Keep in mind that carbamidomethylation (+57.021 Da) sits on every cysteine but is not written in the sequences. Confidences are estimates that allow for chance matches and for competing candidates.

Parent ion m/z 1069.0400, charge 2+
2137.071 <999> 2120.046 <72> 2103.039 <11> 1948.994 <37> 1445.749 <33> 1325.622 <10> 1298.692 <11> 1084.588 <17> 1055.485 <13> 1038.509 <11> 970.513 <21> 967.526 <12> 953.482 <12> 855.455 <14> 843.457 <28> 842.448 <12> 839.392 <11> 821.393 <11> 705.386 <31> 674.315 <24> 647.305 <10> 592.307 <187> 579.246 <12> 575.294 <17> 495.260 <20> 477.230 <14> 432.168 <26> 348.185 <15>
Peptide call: TSQDFLFSQLQHLPFSNK (very strong)
Formula: C98H145N25O29 | Theoretical neutral mass: 2136.0640 Da | Precursor error: +0.7 ppm | Bonds covered: 11 of 17 | Taxon: Mus musculus | Measured neutral mass: 2136.065 Da | Residues the ladder does not order: T1-S2, Q3-D4, S8-L10, S16-K18
What each peak is:
2137.071 <999>(precursor) 2120.046 <72>(unknown) 2103.039 <11>(unknown) 1948.994 <37>(y16) 1445.749 <33>(y12) 1325.622 <10>(unknown) 1298.692 <11>(y11) 1084.588 <17>(unknown) 1055.485 <13>(unknown) 1038.509 <11>(unknown) 970.513 <21>(y8) 967.526 <12>(unknown) 953.482 <12>(y8-NH3) 855.455 <14>(unknown) 843.457 <28>(unknown) 842.448 <12>(y7) 839.392 <11>(b7) 821.393 <11>(b7-H2O) 705.386 <31>(y6) 674.315 <24>(b6-H2O) 647.305 <10>(unknown) 592.307 <187>(y5) 579.246 <12>(b5) 575.294 <17>(unknown) 495.260 <20>(y4) 477.230 <14>(unknown) 432.168 <26>(b4) 348.185 <15>(y3)

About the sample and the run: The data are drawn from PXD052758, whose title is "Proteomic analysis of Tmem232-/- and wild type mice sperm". Sample from Mus musculus. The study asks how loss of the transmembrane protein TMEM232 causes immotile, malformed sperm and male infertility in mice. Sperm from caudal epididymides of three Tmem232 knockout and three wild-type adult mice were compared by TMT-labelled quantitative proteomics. Sperm lysed in 8 M urea with protease inhibitors, sonicated, BCA-quantified, trypsin-digested, TMT-labelled; UPLC coupled to timsTOF Pro; MaxQuant search against UniProt mouse. Sample details: material: sperm from caudal epididymis; time: 8 weeks old; multiplexed genotypes: Tmem232 knockout and wild type. Protein digestion was performed with trypsin. The instrument was timsTOF Pro. Fragments with a clear isotope pattern were recalculated as singly charged ions.